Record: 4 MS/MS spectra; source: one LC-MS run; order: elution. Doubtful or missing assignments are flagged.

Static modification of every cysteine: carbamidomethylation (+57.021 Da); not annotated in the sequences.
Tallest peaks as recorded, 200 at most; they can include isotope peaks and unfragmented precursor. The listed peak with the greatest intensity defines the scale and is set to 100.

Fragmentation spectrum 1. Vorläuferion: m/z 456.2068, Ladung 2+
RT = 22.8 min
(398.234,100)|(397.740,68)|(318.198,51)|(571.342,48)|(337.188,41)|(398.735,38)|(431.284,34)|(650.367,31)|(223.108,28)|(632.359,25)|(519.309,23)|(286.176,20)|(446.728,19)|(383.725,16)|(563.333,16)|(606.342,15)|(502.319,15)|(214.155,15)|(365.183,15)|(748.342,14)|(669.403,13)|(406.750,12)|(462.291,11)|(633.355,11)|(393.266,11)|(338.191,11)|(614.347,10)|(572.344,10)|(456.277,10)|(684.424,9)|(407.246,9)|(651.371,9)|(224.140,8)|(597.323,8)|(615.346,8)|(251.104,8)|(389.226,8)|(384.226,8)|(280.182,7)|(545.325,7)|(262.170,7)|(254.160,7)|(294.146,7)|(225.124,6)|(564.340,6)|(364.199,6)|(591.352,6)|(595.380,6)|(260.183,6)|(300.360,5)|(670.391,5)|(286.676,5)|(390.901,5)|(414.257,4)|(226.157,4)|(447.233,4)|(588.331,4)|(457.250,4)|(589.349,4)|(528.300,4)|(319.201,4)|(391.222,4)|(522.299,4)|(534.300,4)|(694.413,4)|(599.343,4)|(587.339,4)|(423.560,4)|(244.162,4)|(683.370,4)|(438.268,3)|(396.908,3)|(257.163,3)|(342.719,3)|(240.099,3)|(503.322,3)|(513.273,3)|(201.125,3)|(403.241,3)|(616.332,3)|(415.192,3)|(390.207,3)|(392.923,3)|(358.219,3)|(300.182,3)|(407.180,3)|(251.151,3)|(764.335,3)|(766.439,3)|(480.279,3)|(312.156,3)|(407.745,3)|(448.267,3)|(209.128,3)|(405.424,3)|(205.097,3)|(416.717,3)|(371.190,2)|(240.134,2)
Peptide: YSTS[Phospho]LEK[Label:2H(4)], 40%; or YST[Phospho]SLEK[Label:2H(4)], 15%; or something else, 45%
Localization is not certain.
Neutral mass: 910.399 Da
Peak labels for the first candidate: 280.182: y2 | 393.266: y3 | 748.342: y6 | 251.104: b2 | 262.170: y2-H2O | 462.291: y4-H3PO4 | 563.333: y5-H3PO4 | 650.367: y6-H3PO4 | 223.108: a2 | 564.340: y5-H3PO4 13C | 651.371: y6-H3PO4 13C

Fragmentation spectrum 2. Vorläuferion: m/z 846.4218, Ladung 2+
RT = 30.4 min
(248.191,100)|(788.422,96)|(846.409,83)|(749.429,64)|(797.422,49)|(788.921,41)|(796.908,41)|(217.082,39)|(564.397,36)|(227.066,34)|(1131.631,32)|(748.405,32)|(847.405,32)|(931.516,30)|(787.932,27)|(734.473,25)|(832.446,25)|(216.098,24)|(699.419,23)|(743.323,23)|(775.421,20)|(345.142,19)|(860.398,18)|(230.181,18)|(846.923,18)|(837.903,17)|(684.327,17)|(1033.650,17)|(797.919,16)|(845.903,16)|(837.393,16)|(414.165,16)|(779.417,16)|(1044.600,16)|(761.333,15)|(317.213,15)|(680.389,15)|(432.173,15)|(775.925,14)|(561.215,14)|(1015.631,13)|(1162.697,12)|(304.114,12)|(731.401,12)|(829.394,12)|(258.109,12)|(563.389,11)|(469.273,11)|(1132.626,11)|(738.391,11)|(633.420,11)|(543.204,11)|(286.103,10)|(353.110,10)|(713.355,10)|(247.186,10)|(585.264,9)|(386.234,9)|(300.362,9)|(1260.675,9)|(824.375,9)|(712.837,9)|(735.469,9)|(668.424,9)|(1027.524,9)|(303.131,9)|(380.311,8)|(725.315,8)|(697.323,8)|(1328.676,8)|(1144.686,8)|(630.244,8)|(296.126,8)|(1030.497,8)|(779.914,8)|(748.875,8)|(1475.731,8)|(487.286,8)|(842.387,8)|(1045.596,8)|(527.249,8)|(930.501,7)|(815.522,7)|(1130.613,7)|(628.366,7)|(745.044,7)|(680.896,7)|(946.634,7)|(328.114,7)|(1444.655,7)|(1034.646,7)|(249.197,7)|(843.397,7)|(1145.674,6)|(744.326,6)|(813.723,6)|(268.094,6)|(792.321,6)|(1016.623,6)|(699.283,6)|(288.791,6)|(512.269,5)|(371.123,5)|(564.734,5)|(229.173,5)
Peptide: SESQESLVTS[Phospho]PSK[Label:2H(4)]PK[Label:2H(4)], 99%
Bond coverage: 11 of 14
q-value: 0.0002
From protein: Putative Polycomb group protein ASXL2 (ASXL2, Q76L83)
Neutral mass: 1690.829 Da
Residues whose order the peaks leave open: S1-E2, P11-S12, P14-K15
Peak labels: 248.191: y2 | 380.311: y3 | 564.397: y5 | 731.401: y6 | 832.446: y7 | 931.516: y8 | 1044.600: y9 | 1131.631: y10 | 1260.675: y11 | 738.391: y13 2+ | 217.082: b2 | 304.114: b3 | 432.173: b4 | 561.215: b5 | 761.333: b7 | 860.398: b8 | 1444.655: b13 | 230.181: y2-H2O | 633.420: y6-H3PO4 | 734.473: y7-H3PO4 | 1033.650: y10-H3PO4 | 1162.697: y11-H3PO4 | 286.103: b3-H2O | 414.165: b4-H2O | 543.204: b5-H2O | 630.244: b6-H2O | 743.323: b7-H2O | 842.387: b8-H2O | 797.422: parent-H3PO4 2+ | 216.098: internal SQ | 258.109: internal QE | 317.213: internal PSK[Label:2H(4)] | 345.142: internal ESQ | 744.326: b7-H2O 13C | 797.919: parent-H3PO4 2+ 13C | 843.397: b8-H2O 13C | 1034.646: y10-H3PO4 13C | 1045.596: y9 13C | 1132.626: y10 13C

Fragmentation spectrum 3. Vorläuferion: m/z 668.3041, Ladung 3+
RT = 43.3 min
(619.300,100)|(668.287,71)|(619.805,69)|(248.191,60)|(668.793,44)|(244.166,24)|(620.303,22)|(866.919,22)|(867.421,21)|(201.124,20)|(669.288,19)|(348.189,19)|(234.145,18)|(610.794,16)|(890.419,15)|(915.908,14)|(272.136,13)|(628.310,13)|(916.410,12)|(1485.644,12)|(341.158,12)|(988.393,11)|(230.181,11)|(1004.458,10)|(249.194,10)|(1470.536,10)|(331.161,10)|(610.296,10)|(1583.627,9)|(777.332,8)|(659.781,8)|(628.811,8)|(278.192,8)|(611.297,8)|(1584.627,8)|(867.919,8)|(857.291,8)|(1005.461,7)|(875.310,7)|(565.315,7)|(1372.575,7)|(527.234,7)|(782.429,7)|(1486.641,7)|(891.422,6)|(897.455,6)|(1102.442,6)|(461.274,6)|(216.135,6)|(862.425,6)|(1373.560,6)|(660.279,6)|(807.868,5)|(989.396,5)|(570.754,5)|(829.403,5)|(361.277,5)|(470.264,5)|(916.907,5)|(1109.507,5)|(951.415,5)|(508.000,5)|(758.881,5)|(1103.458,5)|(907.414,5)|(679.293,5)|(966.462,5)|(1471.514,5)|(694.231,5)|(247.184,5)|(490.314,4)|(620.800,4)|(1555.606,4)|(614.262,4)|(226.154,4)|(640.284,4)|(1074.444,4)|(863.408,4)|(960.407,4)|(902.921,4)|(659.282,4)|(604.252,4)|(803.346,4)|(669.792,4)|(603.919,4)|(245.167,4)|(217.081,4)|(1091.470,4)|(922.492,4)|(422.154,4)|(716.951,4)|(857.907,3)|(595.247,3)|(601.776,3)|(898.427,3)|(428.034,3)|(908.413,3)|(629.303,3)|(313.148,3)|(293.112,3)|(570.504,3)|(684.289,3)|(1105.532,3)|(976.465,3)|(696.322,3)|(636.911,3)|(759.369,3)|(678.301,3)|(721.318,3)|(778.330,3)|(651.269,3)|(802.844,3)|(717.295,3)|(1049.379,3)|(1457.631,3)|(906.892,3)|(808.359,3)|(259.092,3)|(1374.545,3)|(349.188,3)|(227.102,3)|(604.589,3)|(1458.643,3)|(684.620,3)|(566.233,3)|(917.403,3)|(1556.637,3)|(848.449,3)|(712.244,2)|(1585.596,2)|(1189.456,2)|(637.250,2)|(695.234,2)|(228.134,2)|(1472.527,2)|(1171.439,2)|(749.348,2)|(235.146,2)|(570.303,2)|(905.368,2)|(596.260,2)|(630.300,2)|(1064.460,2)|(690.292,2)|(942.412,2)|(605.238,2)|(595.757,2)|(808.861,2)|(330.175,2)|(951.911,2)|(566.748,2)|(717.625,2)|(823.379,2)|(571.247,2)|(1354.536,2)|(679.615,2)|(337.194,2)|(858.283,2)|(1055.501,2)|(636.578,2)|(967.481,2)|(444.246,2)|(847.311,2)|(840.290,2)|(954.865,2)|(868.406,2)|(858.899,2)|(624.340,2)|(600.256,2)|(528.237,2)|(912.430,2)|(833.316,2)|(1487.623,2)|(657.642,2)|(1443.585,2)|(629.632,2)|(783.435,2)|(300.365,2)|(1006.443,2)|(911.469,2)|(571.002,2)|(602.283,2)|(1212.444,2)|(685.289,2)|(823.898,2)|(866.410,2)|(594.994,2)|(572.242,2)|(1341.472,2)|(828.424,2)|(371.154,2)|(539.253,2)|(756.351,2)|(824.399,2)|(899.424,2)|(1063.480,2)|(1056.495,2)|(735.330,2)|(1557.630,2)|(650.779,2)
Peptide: TASETR[Label:13C(6)]S[Phospho]EGSEYEEIPK[Label:2H(4)], 50%; or TASETR[Label:13C(6)]SEGS[Phospho]EYEEIPK[Label:2H(4)], 35%; or TASET[Phospho]R[Label:13C(6)]SEGSEYEEIPK[Label:2H(4)], 10%
Localization is not certain.
From protein: Protein PRRC2A (PRRC2A, P48634)
Neutral mass: 2001.890 Da
Peak labels for the first candidate: 248.191: y2 | 361.277: y3 | 490.314: y4 | 782.429: y6 | 911.469: y7 | 1055.501: y9 | 807.868: y13 2+ | 915.908: y15 2+ | 951.415: y16 2+ | 230.181: y2-H2O | 758.881: y13-H3PO4 2+ | 866.919: y15-H3PO4 2+ | 906.892: y15-H2O 2+ | 942.412: y16-H2O 2+ | 371.154: b4-H2O | 907.414: b9-H3PO4 | 988.393: b9-NH3 | 249.194: y2 13C | 783.435: y6 13C | 867.421: y15-H3PO4 2+ 13C | 867.919: y15-H3PO4 2+ 13C2 | 908.413: b9-H3PO4 13C | 916.410: y15 2+ 13C | 916.907: y15 2+ 13C2 | 917.403: y15 2+ 13C3 | 951.911: y16 2+ 13C | 989.396: b9-NH3 13C

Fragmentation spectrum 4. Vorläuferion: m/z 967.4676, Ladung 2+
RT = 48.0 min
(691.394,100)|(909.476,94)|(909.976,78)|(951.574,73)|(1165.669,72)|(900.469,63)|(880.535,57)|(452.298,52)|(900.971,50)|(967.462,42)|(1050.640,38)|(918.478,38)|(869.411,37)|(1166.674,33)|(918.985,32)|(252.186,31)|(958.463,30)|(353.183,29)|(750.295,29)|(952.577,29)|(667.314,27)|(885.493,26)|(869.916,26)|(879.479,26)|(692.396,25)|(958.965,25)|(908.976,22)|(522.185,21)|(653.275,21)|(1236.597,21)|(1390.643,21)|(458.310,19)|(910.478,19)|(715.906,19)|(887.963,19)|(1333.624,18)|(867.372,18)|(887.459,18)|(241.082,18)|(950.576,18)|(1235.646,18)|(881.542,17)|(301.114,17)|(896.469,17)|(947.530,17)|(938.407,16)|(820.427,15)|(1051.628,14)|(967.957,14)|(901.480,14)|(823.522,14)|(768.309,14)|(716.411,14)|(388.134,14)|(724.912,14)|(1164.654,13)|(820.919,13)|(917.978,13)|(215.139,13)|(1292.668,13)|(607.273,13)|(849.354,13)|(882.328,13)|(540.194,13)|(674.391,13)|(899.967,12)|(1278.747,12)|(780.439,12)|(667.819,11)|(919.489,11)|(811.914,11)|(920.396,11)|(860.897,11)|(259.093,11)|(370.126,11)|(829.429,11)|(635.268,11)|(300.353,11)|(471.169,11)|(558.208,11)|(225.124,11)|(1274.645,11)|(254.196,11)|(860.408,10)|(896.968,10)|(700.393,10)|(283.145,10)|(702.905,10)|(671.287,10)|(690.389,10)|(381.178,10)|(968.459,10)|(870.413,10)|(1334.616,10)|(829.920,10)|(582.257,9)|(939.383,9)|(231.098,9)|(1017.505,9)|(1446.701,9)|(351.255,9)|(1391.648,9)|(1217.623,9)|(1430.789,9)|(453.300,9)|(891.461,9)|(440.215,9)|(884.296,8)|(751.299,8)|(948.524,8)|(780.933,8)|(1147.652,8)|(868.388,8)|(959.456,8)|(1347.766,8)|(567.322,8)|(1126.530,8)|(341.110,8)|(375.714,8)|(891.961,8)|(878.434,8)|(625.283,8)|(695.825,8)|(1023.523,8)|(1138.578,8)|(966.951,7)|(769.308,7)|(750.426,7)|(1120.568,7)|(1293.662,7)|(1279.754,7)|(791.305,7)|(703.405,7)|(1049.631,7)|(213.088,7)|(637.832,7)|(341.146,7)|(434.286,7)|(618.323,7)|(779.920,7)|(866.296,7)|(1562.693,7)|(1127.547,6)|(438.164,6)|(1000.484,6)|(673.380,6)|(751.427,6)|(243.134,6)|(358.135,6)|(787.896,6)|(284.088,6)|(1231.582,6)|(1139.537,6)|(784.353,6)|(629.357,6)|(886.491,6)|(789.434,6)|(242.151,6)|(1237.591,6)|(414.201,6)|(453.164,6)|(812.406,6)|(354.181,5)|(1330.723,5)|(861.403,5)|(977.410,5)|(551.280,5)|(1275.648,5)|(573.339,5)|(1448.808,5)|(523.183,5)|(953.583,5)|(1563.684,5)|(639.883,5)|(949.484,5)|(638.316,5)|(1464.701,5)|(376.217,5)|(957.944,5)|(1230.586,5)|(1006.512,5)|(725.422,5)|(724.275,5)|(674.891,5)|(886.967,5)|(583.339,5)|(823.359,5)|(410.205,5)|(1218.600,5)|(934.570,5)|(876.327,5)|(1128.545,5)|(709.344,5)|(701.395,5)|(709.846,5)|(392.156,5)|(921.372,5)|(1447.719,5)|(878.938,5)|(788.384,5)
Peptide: EEETS[Phospho]IDVAGK[Label:2H(4)]PNEVTK[Label:2H(4)], 95%; or EEET[Phospho]SIDVAGK[Label:2H(4)]PNEVTK[Label:2H(4)], 5%
Localization is not certain.
Bond coverage: 10 of 16
From protein: Monocarboxylate transporter 1 (SLC16A1, P53985)
Neutral mass: 1932.921 Da
Residues whose order the peaks leave open: T4-S5, G10-K11, P12-E14, T16-K17
Peak labels for the first candidate: 252.186: y2 | 351.255: y3 | 691.394: y6 | 880.535: y8 | 951.574: y9 | 1050.640: y10 | 1165.669: y11 | 583.339: y11 2+ | 1278.747: y12 | 639.883: y12 2+ | 259.093: b2 | 388.134: b3 | 884.296: b7 | 673.380: y6-H2O | 1147.652: y11-H2O | 1347.766: y13-H3PO4 | 674.391: y13-H3PO4 2+ | 724.912: y14-H3PO4 2+ | 789.434: y15-H3PO4 2+ | 241.082: b2-H2O | 370.126: b3-H2O | 471.169: b4-H2O | 558.208: b5-H3PO4 | 671.287: b6-H3PO4 | 231.098: a2 | 918.478: parent-H3PO4 2+ | 958.463: parent-H2O 2+ | 967.462: parent 2+ | 341.146: internal PNE | 440.215: internal PNEV | 674.891: y13-H3PO4 2+ 13C | 692.396: y6 13C | 881.542: y8 13C | 918.985: parent-H3PO4 2+ 13C | 919.489: parent-H3PO4 2+ 13C2 | 952.577: y9 13C | 953.583: y9 13C2 | 958.965: parent-H2O 2+ 13C | 967.957: parent 2+ 13C | 968.459: parent 2+ 13C2 | 1166.674: y11 13C | 1279.754: y12 13C

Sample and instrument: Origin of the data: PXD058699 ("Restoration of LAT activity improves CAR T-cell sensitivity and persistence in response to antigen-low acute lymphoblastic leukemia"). The material is from Homo sapiens. The sample: strain: Jurkat (CD22BBz CAR clone) co-incubated with NALM6; material: cells; time: 15 min co-incubation; extract: phosphopeptides (TiO2 and Fe-NTA enrichment); fraction: high pH fraction 6. Enzyme: trypsin. These are HCD spectra acquired on Q Exactive HF-X.